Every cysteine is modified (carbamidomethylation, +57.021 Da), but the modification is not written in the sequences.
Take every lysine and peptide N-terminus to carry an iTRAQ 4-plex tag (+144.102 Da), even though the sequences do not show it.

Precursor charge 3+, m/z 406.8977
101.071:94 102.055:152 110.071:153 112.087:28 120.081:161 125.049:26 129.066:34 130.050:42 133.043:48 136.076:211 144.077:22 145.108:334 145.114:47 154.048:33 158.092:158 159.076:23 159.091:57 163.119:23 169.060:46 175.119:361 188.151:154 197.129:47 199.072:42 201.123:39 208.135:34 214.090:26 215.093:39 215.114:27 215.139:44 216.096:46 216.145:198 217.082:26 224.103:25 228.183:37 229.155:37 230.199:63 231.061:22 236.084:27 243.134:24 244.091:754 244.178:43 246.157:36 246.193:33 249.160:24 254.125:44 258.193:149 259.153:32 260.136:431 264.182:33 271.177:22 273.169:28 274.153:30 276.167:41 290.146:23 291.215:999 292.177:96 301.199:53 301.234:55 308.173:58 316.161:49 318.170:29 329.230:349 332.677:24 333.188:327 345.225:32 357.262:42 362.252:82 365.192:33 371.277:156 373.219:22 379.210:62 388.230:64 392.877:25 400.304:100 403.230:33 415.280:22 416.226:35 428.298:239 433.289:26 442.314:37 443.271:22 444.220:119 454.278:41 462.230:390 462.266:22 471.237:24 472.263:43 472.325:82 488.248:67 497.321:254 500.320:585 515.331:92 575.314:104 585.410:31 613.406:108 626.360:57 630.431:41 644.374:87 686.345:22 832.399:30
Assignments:
| m/z | ion |
|---|---|
| 102.055 | Imm-E |
| 112.087 | Imm-R-NH3 |
| 145.108 | whole tag |
| 158.092 | y1-NH3 |
| 175.119 | y1 |
| 188.151 | a1 |
| 216.145 | b1 |
| 276.167 | y2 |
| 301.234 | a2 |
| 316.161 | y3-NH3 |
| 329.230 | b2 |
| 333.188 | y3 |
| 400.304 | a3 |
| 428.298 | b3 |
| 444.220 | y4-H2O |
| 462.230 | y4 |
| 497.321 | b4-H2O |
| 515.331 | b4 |
| 575.314 | y5 |
| 626.360 | b5-H2O |
| 644.374 | b5 |
| 686.345 | y6-H2O |
Best match: ALVSEIEGTR, probability 0.99
Molecular formula: C49[13C]3H91N14[15N]O18
Share of listed intensity explained: 37%
Backbone bonds with an ion: 9 of 9
Organism: Mus musculus
Measured neutral mass: 1217.671 Da

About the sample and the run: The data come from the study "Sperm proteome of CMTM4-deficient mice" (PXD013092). Material from Mus musculus was analysed. Experimental condition: material: sperm; itraq mix: Cmtm4 knockout and wild type. For digestion, trypsin was used. MS/MS acquired on Q Exactive.